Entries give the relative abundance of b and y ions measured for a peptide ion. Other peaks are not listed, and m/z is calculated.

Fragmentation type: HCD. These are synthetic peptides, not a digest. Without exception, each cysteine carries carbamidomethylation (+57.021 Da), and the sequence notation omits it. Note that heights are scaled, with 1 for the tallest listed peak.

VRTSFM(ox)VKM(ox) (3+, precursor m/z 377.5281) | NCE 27
- 166.053 | 0.19 y1
- 197.112 | 0.02 y3++
- 222.632 | 0.02 b4++
- 256.177 | 0.08 b2
- 270.630 | 0.05 y4++
- 294.148 | 0.43 y2
- 296.166 | 0.03 b5++
- 344.164 | 0.05 y5++
- 357.224 | 0.08 b3
- 369.684 | 0.05 b6++
- 393.217 | 0.57 y3
- 444.257 | 1.00 b4
- 516.254 | 0.11 y8++
- 540.252 | 0.51 y4
- 591.325 | 0.90 b5
- 687.320 | 0.03 y5
- 738.360 | 0.10 b6

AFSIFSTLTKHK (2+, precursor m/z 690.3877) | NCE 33
- 147.113 | 0.18 y1
- 219.113 | 0.59 b2
- 284.172 | 0.35 y2
- 306.145 | 0.73 b3
- 407.743 | 0.02 y7++
- 412.267 | 0.13 y3
- 419.229 | 0.09 b4
- 481.277 | 0.17 y8++
- 513.314 | 0.21 y4
- 537.819 | 0.09 y9++
- 581.335 | 0.27 y10++
- 617.335 | 0.02 b11++
- 626.398 | 0.12 y5
- 654.869 | 0.09 y11++
- 727.446 | 0.21 y6
- 754.377 | 0.01 b7
- 814.478 | 0.67 y7
- 961.547 | 1.00 y8
- 1074.631 | 0.16 y9
- 1161.663 | 0.37 y10
- 1233.663 | 0.02 b11

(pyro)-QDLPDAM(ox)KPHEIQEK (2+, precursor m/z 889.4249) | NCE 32
- 147.113 | 0.10 y1
- 276.155 | 0.16 y2
- 340.150 | 0.04 b3
- 404.214 | 0.21 y3
- 437.203 | 0.05 b4
- 440.730 | 0.02 y7++
- 504.777 | 0.03 y8++
- 517.298 | 0.27 y4
- 552.230 | 0.33 b5
- 566.758 | 0.04 b10++
- 578.295 | 0.04 y9++
- 613.814 | 0.21 y10++
- 623.267 | 0.18 b6
- 631.280 | 0.13 b11++
- 646.341 | 0.18 y5
- 671.327 | 0.04 y11++
- 719.853 | 0.55 y12++
- 751.851 | 0.05 b13++
- 770.303 | 0.01 b7
- 776.395 | 0.11 y13++
- 783.400 | 0.13 y6
- 816.372 | 0.07 b14++
- 880.452 | 1.00 y7
- 1008.547 | 0.21 y8
- 1132.509 | 0.03 b10
- 1155.583 | 0.06 y9
- 1226.620 | 0.04 y10
- 1261.552 | 0.04 b11
- 1341.647 | 0.05 y11
- 1438.699 | 0.06 y12
- 1502.694 | 0.02 b13

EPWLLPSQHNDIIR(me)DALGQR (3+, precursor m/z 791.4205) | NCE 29
- 413.182 | 0.01 b3
- 526.266 | 0.03 b4
- 528.320 | 0.01 y9++
- 544.320 | 0.01 y5
- 639.350 | 0.04 b5
- 711.384 | 0.03 y12++
- 775.413 | 0.01 y13++
- 818.929 | 0.04 y14++
- 867.456 | 1.00 y15++
- 923.998 | 0.26 y16++
- 980.540 | 0.08 y17++
- 1073.579 | 0.04 y18++

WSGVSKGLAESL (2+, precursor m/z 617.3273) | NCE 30
- 132.102 | 0.35 y1
- 219.134 | 1.00 y2
- 274.119 | 0.40 b2
- 331.140 | 0.15 b3
- 348.177 | 0.09 y3
- 419.214 | 0.05 y4
- 430.208 | 0.07 b4
- 508.264 | 0.09 b10++
- 717.414 | 0.11 y7
- 804.446 | 0.41 y8
- 815.441 | 0.12 b8
- 886.478 | 0.11 b9
- 903.515 | 0.10 y9
- 960.536 | 0.69 y10
- 1015.521 | 0.28 b10
- 1047.568 | 0.61 y11
- 1102.553 | 0.08 b11

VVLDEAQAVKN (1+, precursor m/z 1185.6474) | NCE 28
- 199.144 | 0.06 b2
- 261.156 | 0.12 y2
- 312.228 | 0.03 b3
- 360.224 | 0.07 y3
- 427.255 | 0.09 b4
- 431.261 | 0.14 y4
- 556.298 | 0.15 b5
- 559.320 | 0.15 y5
- 627.335 | 0.25 b6
- 630.357 | 0.22 y6
- 755.393 | 0.34 b7
- 759.400 | 0.20 y7
- 826.430 | 1.00 b8
- 874.427 | 0.08 y8
- 925.499 | 0.40 b9
- 987.511 | 0.08 y9
- 1053.594 | 0.05 b10

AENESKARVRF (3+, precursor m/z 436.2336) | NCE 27
- 201.087 | 0.12 b2
- 432.264 | 0.10 y7++
- 496.785 | 0.11 y8++
- 553.807 | 1.00 y9++
- 618.328 | 0.25 y10++

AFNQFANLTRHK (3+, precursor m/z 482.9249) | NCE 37
- 147.113 | 0.26 y1
- 219.113 | 0.49 b2
- 284.172 | 0.27 y2
- 327.706 | 0.05 y5++
- 333.156 | 0.16 b3
- 384.727 | 0.16 y6++
- 420.246 | 0.26 y7++
- 440.273 | 0.19 y3
- 461.214 | 0.09 b4
- 493.780 | 0.21 y8++
- 541.320 | 0.66 y4
- 557.809 | 0.06 y9++
- 614.831 | 0.15 y10++
- 654.405 | 0.42 y5
- 688.365 | 0.06 y11++
- 768.448 | 0.79 y6
- 839.485 | 1.00 y7
- 986.553 | 0.77 y8
- 1114.612 | 0.02 y9

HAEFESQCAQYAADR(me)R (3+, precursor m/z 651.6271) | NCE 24
- 173.121 | 0.34 y2++
- 209.103 | 0.35 b2
- 338.146 | 0.08 b3
- 345.236 | 0.02 y2
- 485.214 | 0.03 b4
- 614.257 | 0.04 b5
- 626.796 | 0.01 y10++
- 670.312 | 0.10 y11++
- 734.833 | 0.10 y12++
- 808.368 | 0.29 y13++
- 872.889 | 1.00 y14++
- 889.881 | 0.02 b15++
- 908.408 | 0.73 y15++
- 1608.638 | 0.10 b14

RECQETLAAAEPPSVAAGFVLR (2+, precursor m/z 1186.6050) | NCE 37
- 175.119 | 0.40 y1
- 288.203 | 0.10 y2
- 446.182 | 0.07 b3
- 662.398 | 0.07 y6
- 703.283 | 0.14 b5
- 733.436 | 0.10 y7
- 804.331 | 0.12 b6
- 917.415 | 0.10 b7
- 988.452 | 0.14 b8
- 1016.589 | 0.05 y10
- 1059.489 | 0.12 b9
- 1113.641 | 1.00 y11
- 1130.526 | 0.14 b10
- 1259.568 | 0.88 b11
- 1313.721 | 0.12 y13
- 1384.758 | 0.10 y14
- 1455.795 | 0.19 y15
- 1669.927 | 0.07 y17

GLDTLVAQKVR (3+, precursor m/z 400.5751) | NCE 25
- 171.113 | 0.18 b2
- 175.119 | 0.04 y1
- 274.187 | 0.03 y2
- 286.140 | 0.03 b3
- 301.193 | 0.03 y5++
- 350.727 | 0.11 y6++
- 402.282 | 0.04 y3
- 407.269 | 0.16 y7++
- 457.793 | 0.19 y8++
- 500.271 | 0.01 b5
- 515.306 | 1.00 y9++
- 530.341 | 0.08 y4
- 601.378 | 0.37 y5
- 700.446 | 0.23 y6
- 813.531 | 0.05 y7

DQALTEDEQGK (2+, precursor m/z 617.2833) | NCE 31
- 147.113 | 0.11 y1
- 204.134 | 0.13 y2
- 244.093 | 1.00 b2
- 315.130 | 0.77 b3
- 332.193 | 0.12 y3
- 428.214 | 0.05 b4
- 461.235 | 0.11 y4
- 529.262 | 0.01 b5
- 576.262 | 0.18 y5
- 705.305 | 0.23 y6
- 806.353 | 0.89 y7
- 919.437 | 0.43 y8
- 990.474 | 0.58 y9

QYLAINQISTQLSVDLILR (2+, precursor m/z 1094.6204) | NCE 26
- 175.119 | 0.11 y1
- 288.203 | 0.18 y2
- 292.129 | 0.16 b2
- 401.287 | 0.13 y3
- 405.213 | 0.28 b3
- 476.250 | 0.38 b4
- 514.371 | 0.14 y4
- 589.334 | 0.24 b5
- 629.398 | 0.23 y5
- 703.377 | 0.10 b6
- 728.466 | 0.08 y6
- 800.457 | 0.05 y14++
- 815.499 | 0.40 y7
- 831.436 | 0.18 b7
- 856.999 | 0.05 y15++
- 892.517 | 0.02 y16++
- 928.583 | 0.27 y8
- 944.520 | 0.23 b8
- 949.060 | 0.13 y17++
- 1031.552 | 0.06 b9
- 1056.641 | 0.16 y9
- 1157.689 | 0.24 y10
- 1244.721 | 1.00 y11
- 1260.658 | 0.07 b11
- 1357.805 | 0.37 y12
- 1373.742 | 0.05 b12
- 1485.864 | 0.17 y13
- 1599.906 | 0.45 y14
- 1712.990 | 0.10 y15
- 1784.028 | 0.05 y16

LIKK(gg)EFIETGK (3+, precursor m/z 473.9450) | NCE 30
- 147.113 | 0.18 y1
- 204.134 | 0.17 y2
- 227.175 | 0.10 b2
- 305.182 | 0.31 y3
- 363.729 | 0.02 b5++
- 434.225 | 0.29 y4
- 437.263 | 0.02 b6++
- 533.282 | 0.06 y8++
- 547.309 | 0.31 y5
- 597.330 | 1.00 y9++
- 653.872 | 0.59 y10++
- 694.377 | 0.23 y6
- 726.451 | 0.05 b5
- 823.420 | 0.12 y7
- 873.519 | 0.07 b6
- 1065.557 | 0.11 y8